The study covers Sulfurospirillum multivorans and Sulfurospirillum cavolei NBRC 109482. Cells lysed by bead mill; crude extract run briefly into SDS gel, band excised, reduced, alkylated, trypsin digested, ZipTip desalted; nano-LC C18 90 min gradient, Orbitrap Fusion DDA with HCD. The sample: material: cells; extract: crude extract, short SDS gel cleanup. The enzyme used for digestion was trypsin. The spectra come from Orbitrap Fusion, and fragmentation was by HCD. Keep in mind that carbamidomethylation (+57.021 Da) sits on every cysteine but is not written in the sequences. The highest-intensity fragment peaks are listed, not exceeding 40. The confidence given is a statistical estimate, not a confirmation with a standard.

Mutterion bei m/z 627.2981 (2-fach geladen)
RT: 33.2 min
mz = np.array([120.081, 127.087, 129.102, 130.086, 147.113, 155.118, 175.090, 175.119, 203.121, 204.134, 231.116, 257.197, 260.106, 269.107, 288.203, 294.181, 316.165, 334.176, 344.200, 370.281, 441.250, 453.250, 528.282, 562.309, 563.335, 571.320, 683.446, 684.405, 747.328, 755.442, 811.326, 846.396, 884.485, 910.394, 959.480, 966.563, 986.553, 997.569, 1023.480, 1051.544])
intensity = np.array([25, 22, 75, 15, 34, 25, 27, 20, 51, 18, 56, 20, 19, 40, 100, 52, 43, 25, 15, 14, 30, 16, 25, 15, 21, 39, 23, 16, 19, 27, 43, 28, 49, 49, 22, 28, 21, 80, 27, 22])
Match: VMIVDDSM(+15.99)ATR - strong, 90%
Calculated monoisotopic mass: 1252.5792 Da; Precursor mass error: +2.0 ppm; Backbone bonds with an ion: 4 of 10; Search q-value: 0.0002; Protein: diguanylate cyclase (SMUL_0864, A0AA86AME1); Observed mass: 1252.582 Da
Peak labels: 175.12: y1, 203.12: a2, 231.12: b2, 344.20: b3, 747.33: y7-CH4SO, 811.33: y7, 846.40: y8-CH4SO, 910.39: y8, 959.48: y9-CH4SO, 1023.48: y9